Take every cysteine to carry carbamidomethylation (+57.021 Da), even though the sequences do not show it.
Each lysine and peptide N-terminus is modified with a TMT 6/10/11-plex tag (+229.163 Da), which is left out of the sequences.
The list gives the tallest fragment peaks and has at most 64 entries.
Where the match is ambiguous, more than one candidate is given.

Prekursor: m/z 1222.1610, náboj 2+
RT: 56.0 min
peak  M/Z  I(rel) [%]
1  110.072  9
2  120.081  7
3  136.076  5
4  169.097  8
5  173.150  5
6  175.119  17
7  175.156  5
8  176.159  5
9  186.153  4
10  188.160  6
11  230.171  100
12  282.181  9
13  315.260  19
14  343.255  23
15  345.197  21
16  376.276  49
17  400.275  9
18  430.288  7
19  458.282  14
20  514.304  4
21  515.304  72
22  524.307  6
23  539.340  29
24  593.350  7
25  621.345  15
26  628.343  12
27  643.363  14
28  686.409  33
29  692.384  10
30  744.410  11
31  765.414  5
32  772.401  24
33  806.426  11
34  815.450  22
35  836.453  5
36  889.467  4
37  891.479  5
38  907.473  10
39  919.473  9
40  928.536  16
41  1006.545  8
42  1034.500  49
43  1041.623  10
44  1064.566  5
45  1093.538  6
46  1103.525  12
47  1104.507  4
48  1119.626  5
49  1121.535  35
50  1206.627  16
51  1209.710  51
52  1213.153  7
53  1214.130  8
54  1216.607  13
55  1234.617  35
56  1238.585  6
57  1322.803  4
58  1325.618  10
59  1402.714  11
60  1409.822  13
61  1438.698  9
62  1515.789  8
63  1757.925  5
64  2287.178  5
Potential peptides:
#1 IGDQEFDSLPALLEFYK [99%]
Modifications: only the fixed ones; Calculated mass: 2442.3088 Da; Intensity explained: 76%; Backbone bonds with an ion: 15 of 16; Protein: Adapter molecule crk (CRK, P46108); Residues: 89-105; Species: Homo sapiens
What each peak is:
230.171  whole tag
515.304  b3
1209.710  y8
1034.500  b7
376.276  y1
1234.617  b9
1121.535  b8
686.409  y3
539.340  y2
772.401  b5
343.255  b1
815.450  y4
315.260  a1
1206.627  a9
928.536  y5
643.363  b4
1216.607  b9-H2O
1409.822  y10
1103.525  b8-H2O
1402.714  b11
744.410  a5
1041.623  y6
919.473  b6
282.181  internal LPA
400.275  b2
169.097  internal PA
1515.789  b12
120.081  Imm-F
1213.153  precursor-H2O 2+
1093.538  a8
524.307  internal PALLE
891.479  a6
136.076  Imm-Y
1757.925  b14
1322.803  y9
1104.507  b8-NH3

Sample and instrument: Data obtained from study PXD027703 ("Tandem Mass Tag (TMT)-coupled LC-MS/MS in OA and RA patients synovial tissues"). Sample origin: Homo sapiens. Experimental condition: run type: fraction series; material: synovial tissue; mixed groups: rheumatoid arthritis pools and osteoarthritis pools; extract: high pH reversed-phase peptide fraction. The digesting enzyme was trypsin. The measurements used Q Exactive as the mass spectrometer and HCD for fragmentation.